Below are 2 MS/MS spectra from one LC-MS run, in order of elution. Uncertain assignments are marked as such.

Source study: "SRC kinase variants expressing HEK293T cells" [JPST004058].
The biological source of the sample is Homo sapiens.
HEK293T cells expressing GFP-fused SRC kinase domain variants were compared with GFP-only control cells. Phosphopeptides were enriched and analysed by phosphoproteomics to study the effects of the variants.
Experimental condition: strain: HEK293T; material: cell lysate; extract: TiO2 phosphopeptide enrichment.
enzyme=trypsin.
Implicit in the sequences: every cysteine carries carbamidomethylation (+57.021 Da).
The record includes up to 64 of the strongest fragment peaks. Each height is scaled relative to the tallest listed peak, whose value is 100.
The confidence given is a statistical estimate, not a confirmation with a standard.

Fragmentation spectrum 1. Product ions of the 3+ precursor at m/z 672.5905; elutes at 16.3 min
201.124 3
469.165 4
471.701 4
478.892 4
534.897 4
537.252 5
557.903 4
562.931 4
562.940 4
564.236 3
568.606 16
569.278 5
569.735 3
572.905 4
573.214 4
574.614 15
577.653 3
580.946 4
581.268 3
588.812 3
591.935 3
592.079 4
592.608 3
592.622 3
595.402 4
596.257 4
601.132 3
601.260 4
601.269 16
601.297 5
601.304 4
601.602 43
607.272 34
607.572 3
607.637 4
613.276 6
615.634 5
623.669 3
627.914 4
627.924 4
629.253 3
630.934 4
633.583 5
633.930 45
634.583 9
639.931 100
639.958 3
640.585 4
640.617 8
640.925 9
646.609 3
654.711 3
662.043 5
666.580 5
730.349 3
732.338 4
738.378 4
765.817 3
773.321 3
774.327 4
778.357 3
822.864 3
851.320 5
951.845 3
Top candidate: none found

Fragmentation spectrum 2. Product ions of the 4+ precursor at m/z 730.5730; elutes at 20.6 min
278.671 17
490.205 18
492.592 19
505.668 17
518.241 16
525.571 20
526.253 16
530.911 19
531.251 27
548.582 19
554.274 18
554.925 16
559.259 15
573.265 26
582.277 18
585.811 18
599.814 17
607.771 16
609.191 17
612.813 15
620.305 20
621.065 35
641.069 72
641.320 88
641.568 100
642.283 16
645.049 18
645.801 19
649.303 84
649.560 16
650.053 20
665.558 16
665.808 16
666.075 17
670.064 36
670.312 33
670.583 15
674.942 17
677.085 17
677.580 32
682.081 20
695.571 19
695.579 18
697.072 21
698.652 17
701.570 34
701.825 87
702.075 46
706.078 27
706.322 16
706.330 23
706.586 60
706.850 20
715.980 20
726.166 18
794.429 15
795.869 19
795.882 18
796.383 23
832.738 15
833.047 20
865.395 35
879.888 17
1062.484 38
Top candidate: none found